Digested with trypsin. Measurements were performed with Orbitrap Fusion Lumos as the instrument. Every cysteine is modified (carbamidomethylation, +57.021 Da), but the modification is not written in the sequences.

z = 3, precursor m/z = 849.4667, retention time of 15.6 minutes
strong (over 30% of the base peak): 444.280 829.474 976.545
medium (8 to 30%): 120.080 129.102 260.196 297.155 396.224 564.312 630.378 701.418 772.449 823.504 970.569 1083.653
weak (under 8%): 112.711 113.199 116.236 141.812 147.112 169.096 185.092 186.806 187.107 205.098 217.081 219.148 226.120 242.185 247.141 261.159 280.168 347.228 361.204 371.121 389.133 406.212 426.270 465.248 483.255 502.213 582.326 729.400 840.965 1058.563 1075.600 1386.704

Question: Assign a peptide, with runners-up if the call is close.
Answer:
  KIPAGAVSVFLGDTDVFGAASVPSLK - 0.99

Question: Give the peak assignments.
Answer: immonium F at 120.080 | y1-H2O+ at 129.102 | y1+ at 147.112 | PA internal at 169.096 | PS internal at 185.092 | VS internal at 187.107 | FG internal at 205.098 | DT internal at 217.081 | VF-CO internal at 219.148 | PAG internal at 226.120 | b2+ at 242.185 | VF internal at 247.141 | y2+ at 260.196 | b6-NH3++ at 261.159 | PAGA internal at 297.155 | y3+ at 347.228 | PAGAV internal at 396.224 | y4-H2O+ at 426.270 | y4+ at 444.280 | PAGAVS internal at 483.255 | y6+ at 630.378 | y7+ at 701.418 | y8+ at 772.449 | b9+ at 823.504 | y9+ at 829.474 | b10+ at 970.569 | y10+ at 976.545 | b11+ at 1083.653